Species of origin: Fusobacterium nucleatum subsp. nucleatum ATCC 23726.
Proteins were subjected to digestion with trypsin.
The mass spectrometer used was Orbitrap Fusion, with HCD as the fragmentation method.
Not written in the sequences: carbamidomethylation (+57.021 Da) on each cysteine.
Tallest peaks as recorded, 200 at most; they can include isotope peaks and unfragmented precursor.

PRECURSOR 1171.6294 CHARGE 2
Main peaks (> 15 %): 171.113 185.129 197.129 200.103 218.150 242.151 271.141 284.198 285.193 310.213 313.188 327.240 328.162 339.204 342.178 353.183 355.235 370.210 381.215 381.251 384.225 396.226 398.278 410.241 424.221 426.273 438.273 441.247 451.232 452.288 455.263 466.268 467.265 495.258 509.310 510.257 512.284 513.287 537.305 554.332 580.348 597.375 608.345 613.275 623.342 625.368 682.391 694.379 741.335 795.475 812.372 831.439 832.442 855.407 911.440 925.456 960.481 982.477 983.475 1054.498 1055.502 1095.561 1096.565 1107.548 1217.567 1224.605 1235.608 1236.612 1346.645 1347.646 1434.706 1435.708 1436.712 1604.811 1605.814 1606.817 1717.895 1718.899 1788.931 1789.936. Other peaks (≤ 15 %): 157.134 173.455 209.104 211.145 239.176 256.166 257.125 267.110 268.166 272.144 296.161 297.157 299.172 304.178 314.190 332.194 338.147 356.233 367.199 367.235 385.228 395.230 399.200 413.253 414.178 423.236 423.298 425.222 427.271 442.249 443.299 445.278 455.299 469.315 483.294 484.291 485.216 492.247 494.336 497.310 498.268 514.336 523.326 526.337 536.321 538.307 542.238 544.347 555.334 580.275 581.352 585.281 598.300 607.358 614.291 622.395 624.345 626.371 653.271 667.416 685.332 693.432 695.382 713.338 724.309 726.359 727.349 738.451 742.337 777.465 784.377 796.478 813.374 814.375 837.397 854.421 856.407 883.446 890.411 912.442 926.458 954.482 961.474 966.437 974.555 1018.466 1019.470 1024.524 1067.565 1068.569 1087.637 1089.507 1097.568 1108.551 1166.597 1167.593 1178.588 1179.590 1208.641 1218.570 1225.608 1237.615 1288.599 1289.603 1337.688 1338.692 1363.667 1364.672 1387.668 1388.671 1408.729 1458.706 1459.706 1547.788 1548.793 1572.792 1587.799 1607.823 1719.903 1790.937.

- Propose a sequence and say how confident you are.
  IGIAAQALGIAQGAFEHALEYAK
Chance of being right: 99%

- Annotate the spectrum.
  218.15 → y2+
381.22 → y3+
510.26 → y4+
623.34 → y5+
694.38 → y6+
831.44 → y7+
960.48 → y8+
1107.55 → y9+
1178.59 → y10+
1235.61 → y11+
1363.67 → y12+
1434.71 → y13+
1547.79 → y14+
1604.81 → y15+
1717.90 → y16+
1788.93 → y17+
171.11 → b2+
284.20 → b3+
355.24 → b4+
426.27 → b5+
554.33 → b6+
625.37 → b7+
738.45 → b8+
795.48 → b9+
492.25 → y4-H2O+
1346.65 → y12-NH3+
536.32 → b6-H2O+
537.31 → b6-NH3+
607.36 → b7-H2O+
608.35 → b7-NH3+
777.47 → b9-H2O+
327.24 → a4+
398.28 → a5+
526.34 → a6+
597.38 → a7+
242.15 → internal-GIA
257.13 → internal-AQG
271.14 → internal-AAQ
313.19 → internal-QAL
328.16 → internal-AQGA
338.15 → internal-EHA
342.18 → internal-AAQA
370.21 → internal-QALG
414.18 → internal-FEH
451.23 → internal-EHAL
485.22 → internal-AFEH
272.14 → internal-AAQ 13C
314.19 → internal-QAL 13C
538.31 → b6-NH3+ 13C
555.33 → b6+ 13C
624.35 → y5+ 13C
626.37 → b7+ 13C
695.38 → y6+ 13C
796.48 → b9+ 13C
832.44 → y7+ 13C
1108.55 → y9+ 13C
1179.59 → y10+ 13C
1236.61 → y11+ 13C
1237.62 → y11+ 13C2
1347.65 → y12-NH3+ 13C
1364.67 → y12+ 13C
1435.71 → y13+ 13C
1436.71 → y13+ 13C2
1548.79 → y14+ 13C
1605.81 → y15+ 13C
1606.82 → y15+ 13C2
1607.82 → y15+ 13C3
1718.90 → y16+ 13C
1719.90 → y16+ 13C2
1789.94 → y17+ 13C
1790.94 → y17+ 13C2
Likely interfering peptide: AAIQNSTSVASLLLTTEVVIANK/2 at m/z 1172.16, with b3+ 256.17, y3+ 332.19, b4+ 384.23, y4+ 445.28, b5+ 498.27, y5+ 544.35, y9+ 974.56, y10+ 1087.64